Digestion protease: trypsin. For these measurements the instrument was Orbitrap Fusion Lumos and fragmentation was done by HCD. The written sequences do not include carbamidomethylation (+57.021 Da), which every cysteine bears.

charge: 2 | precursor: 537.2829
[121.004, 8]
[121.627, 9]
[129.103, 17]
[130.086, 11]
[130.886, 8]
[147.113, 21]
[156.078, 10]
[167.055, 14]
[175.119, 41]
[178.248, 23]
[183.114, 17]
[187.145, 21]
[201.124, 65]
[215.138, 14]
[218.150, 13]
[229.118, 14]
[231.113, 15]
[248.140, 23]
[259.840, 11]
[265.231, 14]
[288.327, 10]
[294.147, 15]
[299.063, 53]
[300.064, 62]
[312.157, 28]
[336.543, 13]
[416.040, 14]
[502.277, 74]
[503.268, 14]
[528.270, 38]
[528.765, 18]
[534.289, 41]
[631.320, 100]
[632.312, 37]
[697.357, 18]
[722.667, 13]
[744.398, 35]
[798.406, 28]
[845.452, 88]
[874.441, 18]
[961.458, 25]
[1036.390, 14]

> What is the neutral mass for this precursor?
Result 1072.551 Da; calc: (m/z − 1.00728) × 2.

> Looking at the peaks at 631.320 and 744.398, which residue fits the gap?
Gap 113.078: leucine or isoleucine (L/I), residue mass 113.084.

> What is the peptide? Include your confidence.
* EVTLEAQQR (confident)

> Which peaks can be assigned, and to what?
631.320	y5+
845.452	y7+
502.277	y4+
201.124	a2+
175.119	y1+
528.270	precursor-H2O++
744.398	y6+
312.157	b3-H2O+
187.145	int. TL-CO
528.765	precursor-NH3++
229.118	b2+
215.138	int. TL

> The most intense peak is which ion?
The annotation at m/z 631.320 is y5+, which stands for the last 5 residues (EAQQR), charge 1+.